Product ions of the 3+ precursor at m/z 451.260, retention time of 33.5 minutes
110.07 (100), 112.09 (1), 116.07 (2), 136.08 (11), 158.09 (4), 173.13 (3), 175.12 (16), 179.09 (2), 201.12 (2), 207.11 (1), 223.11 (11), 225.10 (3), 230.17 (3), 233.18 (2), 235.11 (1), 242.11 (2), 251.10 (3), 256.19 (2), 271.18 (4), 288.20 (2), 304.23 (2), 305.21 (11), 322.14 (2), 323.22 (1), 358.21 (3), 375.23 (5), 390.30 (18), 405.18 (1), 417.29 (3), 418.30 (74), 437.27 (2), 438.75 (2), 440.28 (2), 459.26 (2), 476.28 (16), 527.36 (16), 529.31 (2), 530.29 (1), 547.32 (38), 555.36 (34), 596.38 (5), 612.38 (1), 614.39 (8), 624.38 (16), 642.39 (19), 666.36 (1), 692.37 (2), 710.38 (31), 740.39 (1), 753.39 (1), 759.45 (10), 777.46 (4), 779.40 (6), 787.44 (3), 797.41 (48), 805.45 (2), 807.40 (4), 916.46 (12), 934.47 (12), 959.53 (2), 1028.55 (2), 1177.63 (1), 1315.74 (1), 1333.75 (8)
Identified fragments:
175.12,y1
288.20,y2
375.23,y3
476.28,y4
547.32,y5
710.38,y6
797.41,y7
934.47,y8
418.30,b1
555.36,b2
642.39,b3
805.45,b4
438.75,b5^2
158.09,y1-NH3
271.18,y2-NH3
358.21,y3-NH3
459.26,y4-NH3
529.31,y5-H2O
530.29,y5-NH3
692.37,y6-H2O
779.40,y7-H2O
916.46,y8-H2O
624.38,b3-H2O
787.44,b4-H2O
959.53,b6-H2O
390.30,a1
527.36,a2
614.39,a3
777.46,a4
173.13,int(SI-CO)
201.12,int(SI)
207.11,int(YA-CO)
223.11,int(SY-CO)
225.10,int(HS)
235.11,int(YA)
251.10,int(SY)
322.14,int(SYA)
110.07,imm H
112.09,imm R-NH3
136.08,imm Y
305.21,intact tag
First choice: [TMTpro]-LHSYATSIR - 99%
Modifications: a TMTpro tag on the N-terminus | Chemical formula: C54[13C]7H99N15[15N]2O17 | Calculated mass: 1350.7580 Da | Matched intensity: 90% | Cleavages seen: 8 of 8 | Species: Rattus norvegicus

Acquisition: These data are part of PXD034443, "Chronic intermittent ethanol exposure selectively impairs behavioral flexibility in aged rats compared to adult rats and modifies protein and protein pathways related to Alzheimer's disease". Sample source (organism): Rattus norvegicus. The sample: material: hippocampus; time: aged (70 weeks old at start); tmt mix: ethanol gavage and water gavage rats; fraction: 10. Enzyme: trypsin. The experiment used Q Exactive HF as its mass spectrometer.